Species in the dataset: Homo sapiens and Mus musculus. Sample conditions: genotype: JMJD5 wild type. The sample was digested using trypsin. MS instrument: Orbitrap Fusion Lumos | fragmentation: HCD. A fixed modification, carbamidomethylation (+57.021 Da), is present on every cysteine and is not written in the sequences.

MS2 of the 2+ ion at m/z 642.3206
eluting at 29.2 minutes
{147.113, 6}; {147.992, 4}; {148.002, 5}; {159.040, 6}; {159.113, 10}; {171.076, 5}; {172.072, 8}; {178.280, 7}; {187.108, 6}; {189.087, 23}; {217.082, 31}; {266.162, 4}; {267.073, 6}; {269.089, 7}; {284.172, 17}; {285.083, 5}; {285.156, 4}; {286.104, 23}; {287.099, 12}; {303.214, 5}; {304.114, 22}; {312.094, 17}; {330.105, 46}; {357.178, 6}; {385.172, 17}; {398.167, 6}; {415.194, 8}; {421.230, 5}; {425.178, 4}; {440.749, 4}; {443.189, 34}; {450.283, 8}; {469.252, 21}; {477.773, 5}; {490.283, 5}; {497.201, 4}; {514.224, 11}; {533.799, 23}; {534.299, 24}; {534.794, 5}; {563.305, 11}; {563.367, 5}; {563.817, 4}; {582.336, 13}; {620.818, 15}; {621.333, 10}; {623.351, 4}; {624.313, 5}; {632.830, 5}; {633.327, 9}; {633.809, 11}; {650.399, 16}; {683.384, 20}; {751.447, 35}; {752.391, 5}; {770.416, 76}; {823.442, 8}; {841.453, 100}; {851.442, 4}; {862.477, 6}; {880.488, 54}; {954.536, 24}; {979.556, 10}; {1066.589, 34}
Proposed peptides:
* (carb)-DGNLASTLGQHK (medium, 80%)
Assignments: y(1) (147.113), b(1) (159.040), int. ST-H2O (171.076), int. GN (172.072), int. ST (189.087), y(2)-H2O (266.162), y(2) (284.172), int. GNL (285.156), b(3)-H2O (312.094), b(3) (330.105), a(4) (415.194), y(8)^2 (421.230), b(4)-H2O (425.178), b(4) (443.189), y(4) (469.252), y(9)^2 (477.773), b(5)-NH3 (497.201), b(5) (514.224), y(10)^2 (534.794), y(11)^2 (563.305), y(5) (582.336), precursor-NH3^2 (633.809), y(6) (683.384), y(7) (770.416), y(8)-H2O (823.442), y(8) (841.453), y(9) (954.536)